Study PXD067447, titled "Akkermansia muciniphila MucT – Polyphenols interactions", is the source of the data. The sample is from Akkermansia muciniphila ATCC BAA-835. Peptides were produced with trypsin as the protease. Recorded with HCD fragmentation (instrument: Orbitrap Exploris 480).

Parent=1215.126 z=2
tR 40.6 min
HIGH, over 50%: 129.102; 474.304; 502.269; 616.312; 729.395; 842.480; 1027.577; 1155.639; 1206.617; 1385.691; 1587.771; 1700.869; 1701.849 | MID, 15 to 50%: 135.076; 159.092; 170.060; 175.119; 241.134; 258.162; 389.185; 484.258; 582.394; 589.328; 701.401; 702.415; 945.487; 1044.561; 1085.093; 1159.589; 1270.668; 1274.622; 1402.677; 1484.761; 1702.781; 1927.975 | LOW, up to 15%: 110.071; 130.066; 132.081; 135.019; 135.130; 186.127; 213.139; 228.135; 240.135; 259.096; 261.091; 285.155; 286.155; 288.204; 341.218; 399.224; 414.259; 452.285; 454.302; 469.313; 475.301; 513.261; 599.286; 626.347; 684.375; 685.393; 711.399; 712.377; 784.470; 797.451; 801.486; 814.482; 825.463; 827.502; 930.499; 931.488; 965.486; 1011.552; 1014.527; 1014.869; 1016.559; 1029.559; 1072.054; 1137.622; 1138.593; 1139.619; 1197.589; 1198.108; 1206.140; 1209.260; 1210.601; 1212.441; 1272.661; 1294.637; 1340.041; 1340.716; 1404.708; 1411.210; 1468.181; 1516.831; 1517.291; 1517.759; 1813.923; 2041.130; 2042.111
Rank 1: MEKINIICVDDQPEVLDSVLR
Match confidence: very strong
Mods: none
Chemical formula: C104H177N27O35S2
Calculated monoisotopic mass: 2428.2342 Da
Backbone bonds with an ion: 17 of 20
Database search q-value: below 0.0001
Observed mass: 2428.237 Da
Residues whose order the peaks leave open: M1-E2, P13-E14, S18-V19
Peak assignments:
729.395 b6
1587.771 y14
502.269 b4
1027.577 y9
1700.869 y15
474.304 y4
842.480 b7
1385.691 y12
1155.639 y10
616.312 b5
1206.617 precursor-NH3^2+
389.185 b3
1270.668 y11
1484.761 y13
702.415 y6
484.258 b4-H2O
1927.975 y17
1085.093 y19^2+
175.119 y1
701.401 a6
1044.561 b9
589.328 y5
1402.677 b12
945.487 b8
1274.622 b11
1159.589 b10
712.377 b6-NH3
341.218 int INI
228.135 int IN
1813.923 y16
599.286 b5-NH3
261.091 b2
469.313 int KINI
814.482 a7
801.486 y7
288.204 y2
685.393 y6-NH3
1137.622 y10-H2O
825.463 b7-NH3
454.302 int INII
1016.559 a9